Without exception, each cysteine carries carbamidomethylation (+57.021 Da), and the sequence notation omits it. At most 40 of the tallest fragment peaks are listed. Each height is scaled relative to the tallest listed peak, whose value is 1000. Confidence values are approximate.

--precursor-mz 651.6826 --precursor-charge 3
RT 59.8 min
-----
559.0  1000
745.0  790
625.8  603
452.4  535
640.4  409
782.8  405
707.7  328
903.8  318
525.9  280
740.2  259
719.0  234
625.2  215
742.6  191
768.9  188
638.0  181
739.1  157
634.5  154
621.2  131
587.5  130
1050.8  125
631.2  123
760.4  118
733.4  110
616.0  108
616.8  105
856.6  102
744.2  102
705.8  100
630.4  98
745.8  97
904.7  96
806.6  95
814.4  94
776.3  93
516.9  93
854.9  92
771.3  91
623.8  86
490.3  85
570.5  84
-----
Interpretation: NDYKLVTDTPVYVQAVK, probability 0.90
Modified residues: none
Chemical formula: C89H141N21O28
Precursor mass error: +0.2 ppm
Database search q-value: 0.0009
From protein: Nebulin (Neb, A0A571BF58)
Residues: 5612-5628
Precursor neutral mass: 1952.026 Da
Residues whose order the peaks leave open: N1-L5, T7-T9, V13-A15, V16-K17
Peak assignments:
m/z 452.4: y8^2
m/z 707.7: y6
m/z 903.8: y8
m/z 525.9: b9^2
m/z 634.5: b5
m/z 1050.8: b9
m/z 733.4: b6
m/z 705.8: b12^2
m/z 904.7: y8 iso1
m/z 806.6: y7
m/z 854.9: b15^2

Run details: The sample was prepared from Mus musculus. Soleus muscle proteins, apparently split into soluble and insoluble fractions, tryptic digestion, LC-MS/MS data-dependent acquisition on LTQ Orbitrap Elite; Mascot search against UniProt, 1% FDR; label-free quantification in Progenesis. The sample was digested using trypsin. MS instrument: LTQ Orbitrap Elite | fragmentation: CID. Fragment m/z values are accurate only to about 0.5.